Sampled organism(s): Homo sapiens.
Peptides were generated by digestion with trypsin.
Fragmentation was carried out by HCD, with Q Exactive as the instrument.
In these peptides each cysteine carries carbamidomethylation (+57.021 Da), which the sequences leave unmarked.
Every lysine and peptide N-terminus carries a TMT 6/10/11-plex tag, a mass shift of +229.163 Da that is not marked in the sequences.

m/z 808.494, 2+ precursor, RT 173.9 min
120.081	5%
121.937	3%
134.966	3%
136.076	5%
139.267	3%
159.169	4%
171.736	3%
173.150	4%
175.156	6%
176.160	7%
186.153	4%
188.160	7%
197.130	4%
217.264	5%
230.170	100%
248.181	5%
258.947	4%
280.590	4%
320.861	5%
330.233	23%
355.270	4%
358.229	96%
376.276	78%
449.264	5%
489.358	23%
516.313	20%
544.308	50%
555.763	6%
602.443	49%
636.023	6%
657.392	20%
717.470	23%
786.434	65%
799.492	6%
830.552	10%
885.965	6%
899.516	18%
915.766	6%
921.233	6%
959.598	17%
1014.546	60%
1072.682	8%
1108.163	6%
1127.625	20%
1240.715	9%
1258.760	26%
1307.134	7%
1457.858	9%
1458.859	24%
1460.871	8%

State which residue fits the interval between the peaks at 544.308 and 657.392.
The step is 113.084; leucine or isoleucine (L/I) has residue mass 113.084 and matches it.

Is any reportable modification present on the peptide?
No modifications to list.

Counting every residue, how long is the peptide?
Length: 9 residues.

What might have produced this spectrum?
{"QWLEIDLLK": 0.99}

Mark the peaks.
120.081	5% n/a
121.937	3% n/a
134.966	3% n/a
136.076	5% n/a
139.267	3% n/a
159.169	4% n/a
171.736	3% n/a
173.150	4% n/a
175.156	6% n/a
176.160	7% n/a
186.153	4% n/a
188.160	7% n/a
197.130	4% n/a
217.264	5% n/a
230.170	100% tag ion
248.181	5% n/a
258.947	4% n/a
280.590	4% n/a
320.861	5% n/a
330.233	23% a1
355.270	4% n/a
358.229	96% b1
376.276	78% y1
449.264	5% n/a
489.358	23% y2
516.313	20% a2
544.308	50% b2
555.763	6% n/a
602.443	49% y3
636.023	6% n/a
657.392	20% b3
717.470	23% y4
786.434	65% b4
799.492	6% parent-H2O(2+)
830.552	10% y5
885.965	6% n/a
899.516	18% b5
915.766	6% n/a
921.233	6% n/a
959.598	17% y6
1014.546	60% b6
1072.682	8% y7
1108.163	6% n/a
1127.625	20% b7
1240.715	9% b8
1258.760	26% y8
1307.134	7% n/a
1457.858	9% n/a
1458.859	24% n/a
1460.871	8% n/a

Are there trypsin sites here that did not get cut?
No site was missed.